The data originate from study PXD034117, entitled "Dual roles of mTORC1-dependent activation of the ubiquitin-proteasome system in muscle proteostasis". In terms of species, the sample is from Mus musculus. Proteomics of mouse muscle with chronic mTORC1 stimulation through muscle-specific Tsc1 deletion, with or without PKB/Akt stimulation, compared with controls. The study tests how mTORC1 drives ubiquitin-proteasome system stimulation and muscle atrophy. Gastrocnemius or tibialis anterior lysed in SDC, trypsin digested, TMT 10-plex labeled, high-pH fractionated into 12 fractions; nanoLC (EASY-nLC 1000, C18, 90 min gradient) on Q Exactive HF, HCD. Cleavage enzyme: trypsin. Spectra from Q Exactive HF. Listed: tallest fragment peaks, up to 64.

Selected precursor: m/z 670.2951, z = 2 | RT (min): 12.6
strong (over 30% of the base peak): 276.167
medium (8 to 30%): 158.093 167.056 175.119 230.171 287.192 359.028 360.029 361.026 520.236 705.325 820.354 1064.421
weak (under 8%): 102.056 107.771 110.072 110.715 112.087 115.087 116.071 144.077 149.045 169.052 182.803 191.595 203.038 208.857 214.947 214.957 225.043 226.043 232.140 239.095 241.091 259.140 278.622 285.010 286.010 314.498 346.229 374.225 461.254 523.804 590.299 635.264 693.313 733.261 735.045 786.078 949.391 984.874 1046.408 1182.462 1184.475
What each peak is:
175.119  y1+ +R
276.167  y2+ +T
520.236  y4+ +ED
635.264  y5+ +D
287.192  b1+ +[TMT6plex]-G
374.225  b2+ +S
461.254  b3+ +S
590.299  b4+ +E
705.325  b5+ +D
820.354  b6+ +D
949.391  b7+ +E
1064.421  b8+ +D
158.093  y1-NH3+
259.140  y2-NH3+
733.261  y6-NH3+
1046.408  b8-H2O+
346.229  a2+
102.056  immonium E
112.087  immonium R-NH3
230.171  cleaved tag
Putative peptide: [TMT6plex]-GSSEDDEDTR [0.99]
Molecular formula: C48[13C]4H83N14[15N]O26; Mass error: +1.4 ppm; Matched intensity: 64%; Cleavages seen: 9 of 9; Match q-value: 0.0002; Protein match: LEM domain-containing protein 2 (Lemd2, Q6DVA0); Location: 148-157; Protein's organism: Mus musculus; Order taken from the database: none